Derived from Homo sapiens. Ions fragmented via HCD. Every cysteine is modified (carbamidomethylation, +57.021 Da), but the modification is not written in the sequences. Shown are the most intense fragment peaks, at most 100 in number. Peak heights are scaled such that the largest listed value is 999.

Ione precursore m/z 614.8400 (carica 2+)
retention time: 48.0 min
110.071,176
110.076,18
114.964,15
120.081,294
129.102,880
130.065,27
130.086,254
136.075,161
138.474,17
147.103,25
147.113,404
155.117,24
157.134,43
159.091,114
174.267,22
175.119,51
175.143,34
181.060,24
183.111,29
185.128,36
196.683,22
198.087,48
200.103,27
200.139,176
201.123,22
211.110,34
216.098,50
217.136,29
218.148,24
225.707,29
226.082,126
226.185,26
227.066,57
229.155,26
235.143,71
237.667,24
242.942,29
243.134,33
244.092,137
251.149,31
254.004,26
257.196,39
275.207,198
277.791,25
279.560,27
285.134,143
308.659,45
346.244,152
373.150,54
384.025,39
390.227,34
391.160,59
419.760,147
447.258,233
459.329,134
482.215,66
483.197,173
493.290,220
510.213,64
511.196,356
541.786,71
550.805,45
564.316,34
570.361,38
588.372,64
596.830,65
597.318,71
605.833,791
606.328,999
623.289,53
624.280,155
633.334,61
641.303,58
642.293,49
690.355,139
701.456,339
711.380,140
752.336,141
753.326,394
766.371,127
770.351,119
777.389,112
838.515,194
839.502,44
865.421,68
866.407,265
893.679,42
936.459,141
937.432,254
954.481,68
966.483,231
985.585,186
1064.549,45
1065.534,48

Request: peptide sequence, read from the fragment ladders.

Since the precursor at m/z 614.8400 has charge 2+, its neutral mass is 1227.665 Da.

The y ions, taken from the C-terminus, build up from water plus a proton (19.018):
y1 147.113: +128.095 = K
y2 275.207: +128.094 = K
y3 346.244: +71.037 = A
y4 459.329: +113.085 = L/I
y5 588.372: +129.043 = E
y6 701.456: +113.084 = L/I
y7 838.515: +137.059 = H
y8 985.585: +147.070 = F
Subtract the last y ion from the whole peptide (MH+): 243.09 = a gap consistent with D + Q, or E + N, or G + W

The b series is read from the N-terminus and starts from a proton (1.007):
b2 244.092: +243.085 = a gap consistent with D + Q, or E + N, or G + W
b3 391.160: +147.068 = F
b5 641.303: +250.143 = a gap consistent with H + L/I
b6 770.351: +129.048 = E
b8 954.481: +184.130 = a gap consistent with A + L/I
Gap from the last b ion to MH+ - H2O: 256.18 = a gap consistent with K + K

Result: <gap 243.085>FHLELAKK, incomplete where a mass is shown. Read L as L or I.

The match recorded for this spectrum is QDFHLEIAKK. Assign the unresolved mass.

243.085: QD, 243.086 by calculation
Whole peptide: calculated 1227.661 Da, measured 1227.665.

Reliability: high, 99%
Assigned peaks:
606.328: prec-NH3++
129.102: y1-H2O
605.833: prec-H2O++
147.113: y1
753.326: b6-NH3
511.196: b4-NH3
701.456: y6
120.081: imm. F
866.407: b7-NH3
130.086: y1-NH3
937.432: b8-NH3
493.290: y8++
275.207: y2
838.515: y7
985.585: y8
110.071: imm. H
200.139: int. AK
624.280: b5-NH3
346.244: y3
419.760: y7++
285.134: int. FH
936.459: b8-H2O
752.336: b6-H2O
244.092: b2
459.329: y4
226.082: b2-H2O
770.351: b6
541.786: b9++
865.421: b7-H2O
954.481: b8
588.372: y5
510.213: b4-H2O
391.160: b3
641.303: b5
227.066: b2-NH3
373.150: b3-H2O
623.289: b5-H2O
216.098: a2
1065.534: b9-NH3
550.805: y9++
1064.549: b9-H2O
157.134: int. IA-CO
257.196: y2-H2O
570.361: y5-H2O
185.128: int. IA
243.134: int. LE
251.149: int. HL